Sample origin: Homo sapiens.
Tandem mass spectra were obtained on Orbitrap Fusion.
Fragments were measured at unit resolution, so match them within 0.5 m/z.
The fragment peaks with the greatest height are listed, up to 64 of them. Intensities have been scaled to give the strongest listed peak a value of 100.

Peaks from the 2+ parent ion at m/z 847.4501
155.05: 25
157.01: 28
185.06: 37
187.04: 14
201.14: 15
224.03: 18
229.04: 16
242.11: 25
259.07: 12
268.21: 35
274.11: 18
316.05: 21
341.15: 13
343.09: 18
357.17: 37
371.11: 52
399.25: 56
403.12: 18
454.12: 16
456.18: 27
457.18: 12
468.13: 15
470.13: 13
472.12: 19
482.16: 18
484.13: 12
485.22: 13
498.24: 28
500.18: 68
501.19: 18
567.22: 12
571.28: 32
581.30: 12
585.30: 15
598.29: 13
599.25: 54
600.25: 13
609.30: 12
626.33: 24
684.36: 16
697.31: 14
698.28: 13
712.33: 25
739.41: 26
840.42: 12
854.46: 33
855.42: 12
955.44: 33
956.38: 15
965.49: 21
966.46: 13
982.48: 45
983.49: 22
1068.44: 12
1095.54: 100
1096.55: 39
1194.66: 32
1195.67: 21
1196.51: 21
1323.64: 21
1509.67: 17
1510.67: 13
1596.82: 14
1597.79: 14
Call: PSGEEVLQDIQVMLK[Label:13C(6)15N(2)], high
Modifications: a heavy SILAC label on K15
Monoisotopic mass: 1692.8848 Da
Mass error: +0.5 ppm
Bond coverage: 14 of 14
Protein's organism: Homo sapiens
What each peak is: 155.05 = y1; 268.21 = y2; 399.25 = y3; 498.24 = y4; 626.33 = y5; 739.41 = y6; 854.46 = y7; 982.48 = y8; 1095.54 = y9; 1194.66 = y10; 598.29 = y10 2+; 1323.64 = y11; 1509.67 = y13; 1596.82 = y14; 185.06 = b2; 242.11 = b3; 371.11 = b4; 500.18 = b5; 599.25 = b6; 712.33 = b7; 840.42 = b8; 955.44 = b9; 1068.44 = b10; 609.30 = y5-NH3; 965.49 = y8-NH3; 224.03 = b3-H2O; 482.16 = b5-H2O; 581.30 = b6-H2O; 157.01 = a2; 343.09 = a4; 472.12 = a5; 571.28 = a6; 684.36 = a7; 501.19 = b5 isotope; 600.25 = b6 isotope; 855.42 = y7 isotope; 956.38 = b9 isotope; 966.46 = y8-NH3 isotope; 983.49 = y8 isotope; 1096.55 = y9 isotope; 1195.67 = y10 isotope; 1510.67 = y13 isotope; 1597.79 = y14 isotope